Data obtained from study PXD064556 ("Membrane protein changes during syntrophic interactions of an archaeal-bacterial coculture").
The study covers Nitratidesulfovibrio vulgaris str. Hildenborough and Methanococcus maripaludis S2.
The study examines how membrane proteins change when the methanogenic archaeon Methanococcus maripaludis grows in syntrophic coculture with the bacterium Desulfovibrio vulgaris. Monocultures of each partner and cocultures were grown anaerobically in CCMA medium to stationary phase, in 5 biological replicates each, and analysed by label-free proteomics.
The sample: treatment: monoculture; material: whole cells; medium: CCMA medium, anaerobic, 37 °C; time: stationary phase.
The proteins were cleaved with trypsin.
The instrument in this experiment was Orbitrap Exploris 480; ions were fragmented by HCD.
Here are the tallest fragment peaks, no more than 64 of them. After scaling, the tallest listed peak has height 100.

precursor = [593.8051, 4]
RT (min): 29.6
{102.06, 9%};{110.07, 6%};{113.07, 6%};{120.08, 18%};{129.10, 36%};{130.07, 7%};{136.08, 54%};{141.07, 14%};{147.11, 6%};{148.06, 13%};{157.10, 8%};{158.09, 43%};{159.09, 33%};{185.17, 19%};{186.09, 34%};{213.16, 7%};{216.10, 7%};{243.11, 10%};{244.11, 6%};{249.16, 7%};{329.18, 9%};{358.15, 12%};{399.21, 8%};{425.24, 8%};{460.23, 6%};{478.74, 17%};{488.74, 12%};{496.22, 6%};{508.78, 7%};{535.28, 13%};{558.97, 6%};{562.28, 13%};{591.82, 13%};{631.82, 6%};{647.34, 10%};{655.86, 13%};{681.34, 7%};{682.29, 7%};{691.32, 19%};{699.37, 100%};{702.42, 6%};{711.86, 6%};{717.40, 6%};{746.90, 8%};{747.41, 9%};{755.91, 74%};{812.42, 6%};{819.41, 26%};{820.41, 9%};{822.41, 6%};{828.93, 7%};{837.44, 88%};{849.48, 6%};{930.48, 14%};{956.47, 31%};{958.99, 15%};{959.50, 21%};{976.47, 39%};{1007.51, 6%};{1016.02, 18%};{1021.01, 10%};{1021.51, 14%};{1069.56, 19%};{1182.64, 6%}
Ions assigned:
y11^2: 699.37
y13^2: 837.44
y12^2: 755.91
imm(Y): 136.08
a2: 158.09
int. GV-CO: 129.10
b2: 186.09
imm(W): 159.09
y7: 956.47
y6: 819.41
y15^2 M+1: 959.50
y8: 1069.56
y5: 691.32
y16^2: 1016.02
y7^2: 478.74
y15^2: 958.99
y14^2: 930.48
y9^2: 591.82
y4: 562.28
y8^2: 535.28
y10^2: 655.86
int. NGW: 358.15
y10-NH3^2: 647.34
b3: 243.11
int. LSQ: 329.18
y12-H2O^2 M+1: 747.41
imm(E): 102.06
int. GV: 157.10
y12-H2O^2: 746.90
y3: 399.21
b7-NH3: 682.29
y13-NH3^2: 828.93
int. SQ: 216.10
imm(H): 110.07
int. GW: 244.11
b6-NH3: 496.22
y16-NH3^2: 1007.51
y9: 1182.64
Peptide call: NAGVNGWYLSQILHKEYHSR (weak, 50%); NAGVNGWYLSQLLHKEYHSR (weak, 50%)
Precursor neutral mass: 2371.191 Da